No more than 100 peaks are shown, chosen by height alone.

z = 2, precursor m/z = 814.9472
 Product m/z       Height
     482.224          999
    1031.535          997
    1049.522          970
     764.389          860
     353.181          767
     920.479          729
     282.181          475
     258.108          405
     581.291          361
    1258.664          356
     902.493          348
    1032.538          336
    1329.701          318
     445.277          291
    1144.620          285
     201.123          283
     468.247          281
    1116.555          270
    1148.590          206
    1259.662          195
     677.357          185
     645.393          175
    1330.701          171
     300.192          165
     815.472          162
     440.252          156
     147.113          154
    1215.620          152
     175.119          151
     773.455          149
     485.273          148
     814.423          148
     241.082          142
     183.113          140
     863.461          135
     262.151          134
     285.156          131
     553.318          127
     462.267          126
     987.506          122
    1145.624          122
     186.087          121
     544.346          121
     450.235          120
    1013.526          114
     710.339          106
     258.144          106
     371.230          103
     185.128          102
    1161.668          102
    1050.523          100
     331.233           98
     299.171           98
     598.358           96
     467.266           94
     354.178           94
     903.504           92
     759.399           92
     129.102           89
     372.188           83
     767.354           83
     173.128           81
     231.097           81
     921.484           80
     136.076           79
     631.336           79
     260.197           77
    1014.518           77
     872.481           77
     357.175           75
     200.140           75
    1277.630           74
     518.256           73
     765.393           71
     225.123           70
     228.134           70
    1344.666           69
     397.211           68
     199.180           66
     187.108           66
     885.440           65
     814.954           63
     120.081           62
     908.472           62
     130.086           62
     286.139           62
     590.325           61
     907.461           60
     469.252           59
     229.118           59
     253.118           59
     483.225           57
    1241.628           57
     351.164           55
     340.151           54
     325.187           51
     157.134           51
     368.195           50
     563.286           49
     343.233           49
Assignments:
129.10  y1-H2O+
130.09  y1-NH3+
147.11  y1+
173.13  a2+
183.11  b2-H2O+
201.12  b2+
258.14  internal SVA
260.20  y2+
282.18  b3-H2O+
285.16  internal VAN
299.17  internal ANI
300.19  b3+
331.23  y3+
343.23  a4+
357.18  internal NIE
371.23  b4+
372.19  internal SVAN
445.28  y4+
467.27  b5-H2O+
468.25  b5-NH3+
469.25  b5-NH3+ iso1
485.27  b5+
544.35  y5+
598.36  b6+
645.39  y6+
773.46  y7+
902.49  y8+
903.50  y8+ iso1
1013.53  y9-H2O+
1031.54  y9+
1032.54  y9+ iso1
1144.62  y10+
1145.62  y10+ iso1
1241.63  y11-NH3+
1258.66  y11+
1259.66  y11+ iso1
1329.70  y12+
1330.70  y12+ iso1
Sequence: LSVANIEEQTVNAIK 99%
Mods: none; Molecular formula: C70H121N19O25; Calculated monoisotopic mass: 1627.8781 Da; Precursor mass error: +1.1 ppm; Bond coverage: 13 of 14; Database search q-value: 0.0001; Species: Psylliodes chrysocephalus; Order not shown by the fragments: L1-S2
Further peaks fit a co-eluting peptide: LATEVEDLQLEVDR, 2+, precursor 815.42. Ions: y1+ 175.12, b2+ 185.13, y4+ 518.26, y6+ 759.40, y7+ 872.48, y8+ 987.51, y9+ 1116.56, y10+ 1215.62, y11+ 1344.67

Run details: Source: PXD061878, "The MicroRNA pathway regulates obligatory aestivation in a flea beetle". In terms of species, the sample is from Psylliodes chrysocephalus. Sample conditions: material: whole body, adult females (pool of 4). Enzyme: trypsin. Fragment spectra were generated by HCD and measured on Q Exactive.